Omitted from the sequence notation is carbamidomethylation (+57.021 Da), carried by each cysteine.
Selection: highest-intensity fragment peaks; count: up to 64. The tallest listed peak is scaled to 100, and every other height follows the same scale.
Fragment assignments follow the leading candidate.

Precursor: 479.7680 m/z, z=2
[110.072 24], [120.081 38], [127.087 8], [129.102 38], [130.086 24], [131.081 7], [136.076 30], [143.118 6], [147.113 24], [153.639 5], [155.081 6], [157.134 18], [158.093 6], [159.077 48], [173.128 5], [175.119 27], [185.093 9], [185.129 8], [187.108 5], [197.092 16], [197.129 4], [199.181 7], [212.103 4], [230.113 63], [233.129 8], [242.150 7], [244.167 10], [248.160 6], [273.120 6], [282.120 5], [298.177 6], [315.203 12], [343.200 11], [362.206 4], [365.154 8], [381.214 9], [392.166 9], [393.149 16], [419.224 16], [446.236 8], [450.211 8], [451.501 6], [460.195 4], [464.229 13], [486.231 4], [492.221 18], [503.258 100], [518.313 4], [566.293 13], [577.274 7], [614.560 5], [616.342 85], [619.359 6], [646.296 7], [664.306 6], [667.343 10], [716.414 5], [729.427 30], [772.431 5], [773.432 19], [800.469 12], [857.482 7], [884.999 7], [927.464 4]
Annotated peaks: y1 175.119; y4 446.236; y5 503.258; y6 616.342; y7 729.427; y8 800.469; y9 857.482; b2 159.077; b3 230.113; b4 343.200; y1-17 158.093; y5-17 486.231; b3-18 212.103; a2 131.081; a4 315.203; internal-AL-28 157.134; internal-AL 185.129; internal-GAL 242.150
Rank 1: TGALLGAAER (confidence 0.99)
Error: -3.0 ppm
Explained intensity: 48%
Protein match: T-complex protein 1 subunit delta (CCT4, P39078)
Protein positions: 100-109
Organism: Saccharomyces cerevisiae
Peptide ends: one end was not made by the enzyme
Order taken from the database: A7-E9

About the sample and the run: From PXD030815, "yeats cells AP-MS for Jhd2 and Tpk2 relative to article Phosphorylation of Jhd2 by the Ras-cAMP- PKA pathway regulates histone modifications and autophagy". The origin of the sample is Saccharomyces cerevisiae. The sample: material: affinity-purified protein complexes from cell lysate; medium: YPD rich medium; time: grown to OD600 1.0; extract: anti-FLAG or IgG bead affinity purification, on-bead trypsin digest. Digestion of the proteins employed trypsin. The instrument in this experiment was Q Exactive HF; ions were fragmented by HCD.